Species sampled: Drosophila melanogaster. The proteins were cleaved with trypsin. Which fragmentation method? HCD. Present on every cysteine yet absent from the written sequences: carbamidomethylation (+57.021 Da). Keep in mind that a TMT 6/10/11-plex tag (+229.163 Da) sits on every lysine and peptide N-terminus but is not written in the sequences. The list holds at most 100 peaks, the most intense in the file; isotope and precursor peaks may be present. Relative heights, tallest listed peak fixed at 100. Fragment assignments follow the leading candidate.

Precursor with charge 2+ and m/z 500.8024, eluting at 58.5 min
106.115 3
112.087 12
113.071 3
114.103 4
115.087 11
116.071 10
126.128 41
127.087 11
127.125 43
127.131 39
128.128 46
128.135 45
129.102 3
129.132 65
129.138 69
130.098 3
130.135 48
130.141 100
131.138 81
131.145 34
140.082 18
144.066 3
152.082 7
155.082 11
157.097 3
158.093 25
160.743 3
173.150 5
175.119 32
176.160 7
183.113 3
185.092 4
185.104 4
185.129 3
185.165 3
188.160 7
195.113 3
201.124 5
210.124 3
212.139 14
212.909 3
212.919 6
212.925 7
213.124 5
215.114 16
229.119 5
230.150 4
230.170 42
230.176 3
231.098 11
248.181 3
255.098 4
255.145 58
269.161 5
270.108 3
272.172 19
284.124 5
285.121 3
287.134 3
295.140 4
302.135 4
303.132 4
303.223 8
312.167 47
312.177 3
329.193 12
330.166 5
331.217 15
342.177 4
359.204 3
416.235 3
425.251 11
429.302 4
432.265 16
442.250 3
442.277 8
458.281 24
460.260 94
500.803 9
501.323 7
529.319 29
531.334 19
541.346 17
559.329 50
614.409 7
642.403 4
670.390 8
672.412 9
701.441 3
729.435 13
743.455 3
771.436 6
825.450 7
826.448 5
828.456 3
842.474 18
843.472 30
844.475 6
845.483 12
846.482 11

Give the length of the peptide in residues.
It contains 7 residues.

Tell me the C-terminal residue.
It is arginine (R).

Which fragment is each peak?
y1 +R = 175.119; y2 +P = 272.172; y3 +G = 329.193; y4 +I = 442.277; y5 +V = 541.346; y6 +E = 670.390; b1 +T = 331.217; b2 +E = 460.260; b3 +V = 559.329; b4 +I = 672.412; b5 +G = 729.435; y1-NH3 = 158.093; y2-NH3 = 255.145; y3-NH3 = 312.167; y4-NH3 = 425.251; b2-H2O = 442.250; a1 = 303.223; a2 = 432.265; a3 = 531.334; a5 = 701.441; p++ = 500.803; int. GP-CO = 127.087; int. GP = 155.082; int. EV-CO = 201.124; int. EV = 229.119; imm. R-NH3 = 112.087; whole tag = 230.170; tag reporter = 126.128; tag reporter = 127.125; tag reporter = 127.131; tag reporter = 128.128; tag reporter = 128.135; tag reporter = 129.132; tag reporter = 129.138; tag reporter = 130.135; tag reporter = 130.141; tag reporter = 131.138; tag reporter = 131.145

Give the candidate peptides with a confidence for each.
TEVIGPR
Estimated probability: 99%
Alternative assignments: none close

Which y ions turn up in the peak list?
y1, y2, y3, y4, y5 and y6.